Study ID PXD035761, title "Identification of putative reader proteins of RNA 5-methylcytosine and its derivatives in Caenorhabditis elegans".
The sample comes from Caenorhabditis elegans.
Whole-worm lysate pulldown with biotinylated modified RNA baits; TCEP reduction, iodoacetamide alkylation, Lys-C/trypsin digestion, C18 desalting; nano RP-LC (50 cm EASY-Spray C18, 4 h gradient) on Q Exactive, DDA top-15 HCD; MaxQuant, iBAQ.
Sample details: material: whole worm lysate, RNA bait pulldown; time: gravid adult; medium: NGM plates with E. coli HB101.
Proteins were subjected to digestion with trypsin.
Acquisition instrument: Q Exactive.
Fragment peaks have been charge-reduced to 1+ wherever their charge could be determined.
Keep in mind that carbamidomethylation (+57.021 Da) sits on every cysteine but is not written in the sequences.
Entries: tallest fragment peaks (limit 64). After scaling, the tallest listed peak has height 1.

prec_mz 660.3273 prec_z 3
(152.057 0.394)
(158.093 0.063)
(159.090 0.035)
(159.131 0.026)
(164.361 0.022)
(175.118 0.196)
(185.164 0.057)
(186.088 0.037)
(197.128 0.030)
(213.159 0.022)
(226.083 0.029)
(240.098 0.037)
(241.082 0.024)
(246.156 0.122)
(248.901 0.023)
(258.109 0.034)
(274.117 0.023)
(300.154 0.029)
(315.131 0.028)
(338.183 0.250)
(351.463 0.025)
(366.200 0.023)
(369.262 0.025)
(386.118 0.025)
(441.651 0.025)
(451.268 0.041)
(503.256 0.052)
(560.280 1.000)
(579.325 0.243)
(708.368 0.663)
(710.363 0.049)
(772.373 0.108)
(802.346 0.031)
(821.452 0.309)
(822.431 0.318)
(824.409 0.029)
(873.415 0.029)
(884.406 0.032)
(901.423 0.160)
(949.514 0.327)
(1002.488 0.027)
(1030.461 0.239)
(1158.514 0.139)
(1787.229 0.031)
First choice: VLRECNEEQLEQIYR [almost certain]
PTMs: only the fixed ones
Molecular formula: C83H135N25O29S
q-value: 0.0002
Protein match: Vitellogenin-6 (vit-6, P18948)
Position in protein: 380-394
Fragment assignments: y1-NH3 (158.093), y1 (175.118), a2 (185.164), b2 (213.159), internal EQ-H2O (240.098), internal EQ (258.109), y2 (338.183), b3 (369.262), y3 (451.268), y4 (579.325), y5 (708.368), b6 (772.373), y6 (821.452), b7-NH3 (884.406), b7 (901.423), y7 (949.514), b8 (1030.461), b9 (1158.514)